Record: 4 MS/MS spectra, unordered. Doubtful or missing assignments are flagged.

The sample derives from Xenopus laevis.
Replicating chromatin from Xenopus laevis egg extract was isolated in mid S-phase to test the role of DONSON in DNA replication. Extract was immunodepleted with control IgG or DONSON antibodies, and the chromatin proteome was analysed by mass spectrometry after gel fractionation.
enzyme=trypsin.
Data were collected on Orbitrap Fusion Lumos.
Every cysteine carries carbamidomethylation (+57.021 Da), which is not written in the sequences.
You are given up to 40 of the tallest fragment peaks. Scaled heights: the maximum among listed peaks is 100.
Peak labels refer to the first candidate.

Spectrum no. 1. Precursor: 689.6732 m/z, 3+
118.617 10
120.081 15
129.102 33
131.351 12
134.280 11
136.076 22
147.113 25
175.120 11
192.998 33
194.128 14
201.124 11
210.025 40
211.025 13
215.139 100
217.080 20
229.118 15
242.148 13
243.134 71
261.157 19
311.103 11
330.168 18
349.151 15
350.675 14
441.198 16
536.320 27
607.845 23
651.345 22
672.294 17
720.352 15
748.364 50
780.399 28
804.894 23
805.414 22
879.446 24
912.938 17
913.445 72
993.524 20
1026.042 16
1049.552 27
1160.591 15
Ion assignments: 120.081 = F immonium, 129.102 = y1-H2O, 147.113 = y1, 201.124 = VE-CO internal, 215.139 = a2, 217.080 = ES internal, 229.118 = VE internal, 243.134 = b2, 261.157 = y2, 330.168 = b3, 441.198 = b4-H2O, 536.320 = y4, 651.345 = y5, 748.364 = y13(2+), 780.399 = y6, 804.894 = y14(2+), 879.446 = y7, 912.938 = y16(2+), 1049.552 = y9, 1160.591 = y10-NH3
Top candidate: LESELGNM(ox)QGLVEDFKNK
Conf.: 0.99
Chemical formula: C88H143N23O32S; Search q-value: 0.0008

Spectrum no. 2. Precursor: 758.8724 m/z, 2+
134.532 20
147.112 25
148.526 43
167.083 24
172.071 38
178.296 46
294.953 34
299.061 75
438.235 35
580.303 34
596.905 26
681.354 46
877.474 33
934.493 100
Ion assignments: 147.112 = y1, 172.071 = b2, 438.235 = y3, 580.303 = y11(2+), 681.354 = y6, 877.474 = y8, 934.493 = y9
Top candidate: GNEGPQGPVGSVYQK
Conf.: 0.99
Chemical formula: C65H101N19O23; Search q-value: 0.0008

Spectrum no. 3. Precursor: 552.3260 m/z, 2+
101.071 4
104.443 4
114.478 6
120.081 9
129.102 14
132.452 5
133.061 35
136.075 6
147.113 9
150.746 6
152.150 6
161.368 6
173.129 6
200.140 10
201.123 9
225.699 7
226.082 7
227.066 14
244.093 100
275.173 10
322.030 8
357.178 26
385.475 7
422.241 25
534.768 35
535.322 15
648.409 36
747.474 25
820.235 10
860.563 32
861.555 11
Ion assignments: 101.071 = Q immonium, 120.081 = F immonium, 129.102 = y1-H2O, 147.113 = y1, 226.082 = b2-H2O, 227.066 = b2-NH3, 244.093 = b2, 275.173 = y3, 357.178 = b3, 422.241 = y4, 535.322 = y5, 648.409 = y6, 747.474 = y7, 860.563 = y8
Top candidate: DQLVLIFAGK
Conf.: 0.99
Chemical formula: C52H86N12O14; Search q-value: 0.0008

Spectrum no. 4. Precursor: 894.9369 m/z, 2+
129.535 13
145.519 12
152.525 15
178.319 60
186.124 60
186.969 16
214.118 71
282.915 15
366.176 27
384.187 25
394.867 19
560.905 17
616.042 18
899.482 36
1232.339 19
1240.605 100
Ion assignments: 186.124 = a2, 214.118 = b2, 384.187 = b4-H2O, 899.482 = y8, 1240.605 = y11
Top candidate: NVSTFPDEPTSPLQEK
Conf.: 0.60